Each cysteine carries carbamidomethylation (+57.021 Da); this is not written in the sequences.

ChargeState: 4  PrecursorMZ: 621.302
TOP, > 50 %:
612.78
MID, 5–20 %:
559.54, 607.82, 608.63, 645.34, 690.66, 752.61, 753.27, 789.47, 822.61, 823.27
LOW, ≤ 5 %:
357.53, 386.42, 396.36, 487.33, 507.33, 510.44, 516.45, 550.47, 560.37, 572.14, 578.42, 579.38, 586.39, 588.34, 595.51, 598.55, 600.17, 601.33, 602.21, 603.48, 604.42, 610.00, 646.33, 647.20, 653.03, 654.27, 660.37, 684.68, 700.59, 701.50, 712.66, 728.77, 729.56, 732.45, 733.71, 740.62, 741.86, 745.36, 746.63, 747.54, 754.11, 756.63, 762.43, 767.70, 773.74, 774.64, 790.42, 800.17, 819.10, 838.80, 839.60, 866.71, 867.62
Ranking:
- QVADIYGHYKELFEGSGTGPGEK, probability 0.99
Elemental formula: C111H164N28O37 | Theoretical neutral mass: 2481.1812 Da | Cleavages seen: 6 of 22 | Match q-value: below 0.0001 | Stretches of unproven order: Q1-V2, A3-D4, I5-E14, G17-T18, G19-K23
Peak labels: 487.33 = y5, 645.34 = y7, 646.33 = y7 13C, 690.66 = y19^3, 732.45 = y8, 752.61 = y21^3, 789.47 = y9, 790.42 = y9 13C

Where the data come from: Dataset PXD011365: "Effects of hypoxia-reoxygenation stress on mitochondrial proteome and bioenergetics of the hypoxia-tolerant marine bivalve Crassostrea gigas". Sample species: Magallana gigas. Recorded for this sample: material: gill mitochondria; extract: phosphoprotein-enriched mitochondrial proteins. The proteins had been digested by trypsin. Fragments were measured at unit resolution, so match them within 0.5 m/z.